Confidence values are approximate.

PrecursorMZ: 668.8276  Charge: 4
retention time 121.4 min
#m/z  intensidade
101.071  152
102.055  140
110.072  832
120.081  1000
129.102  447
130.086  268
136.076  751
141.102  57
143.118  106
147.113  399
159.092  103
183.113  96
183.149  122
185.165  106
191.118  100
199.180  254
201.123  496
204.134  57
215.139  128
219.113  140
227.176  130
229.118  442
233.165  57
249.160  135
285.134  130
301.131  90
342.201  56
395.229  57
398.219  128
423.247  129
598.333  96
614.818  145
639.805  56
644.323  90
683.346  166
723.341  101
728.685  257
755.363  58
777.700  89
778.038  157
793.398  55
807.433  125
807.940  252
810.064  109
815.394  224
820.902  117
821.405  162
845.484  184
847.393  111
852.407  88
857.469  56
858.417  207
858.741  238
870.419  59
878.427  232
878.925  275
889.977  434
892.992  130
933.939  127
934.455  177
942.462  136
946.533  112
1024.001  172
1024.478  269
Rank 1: VELFHYQDGAFHTEYNRAVTFK
Reliability: 99%
Intensity explained: 65% | Precursor neutral mass: 2671.281 Da | Order not shown by the fragments: G9-F11, T13-V19, T20-F21
Ion assignments: 120.081 (immonium F) | 110.072 (immonium H) | 136.076 (immonium Y) | 201.123 (a_2) | 129.102 (y_1-H2O) | 229.118 (b_2) | 147.113 (y_1) | 878.925 (y_15++ M+1) | 130.086 (y_1-NH3) | 728.685 (y_18+++) | 878.427 (y_15++) | 815.394 (y_20+++) | 858.417 (y_21+++) | 1024.001 (y_17++) | 683.346 (y_11++) | 821.405 (y_14++ M+1) | 778.038 (y_19+++ M+1) | 101.071 (immonium Q) | 614.818 (y_10++) | 219.113 (internal AF) | 102.055 (immonium E) | 942.462 (y_16++) | 285.134 (internal FH) | 398.219 (internal LFH) | 933.939 (y_16-NH3++) | 820.902 (y_14++) | 191.118 (internal AF-CO) | 301.131 (internal HY) | 777.700 (y_19+++) | 395.229 (y_3) | 342.201 (b_3)

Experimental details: Species sampled: Homo sapiens. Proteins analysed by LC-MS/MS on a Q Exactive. Conditions of this sample: method: Q Exactive, LC-MS/MS. Proteins were digested with trypsin. The fragments were produced by HCD.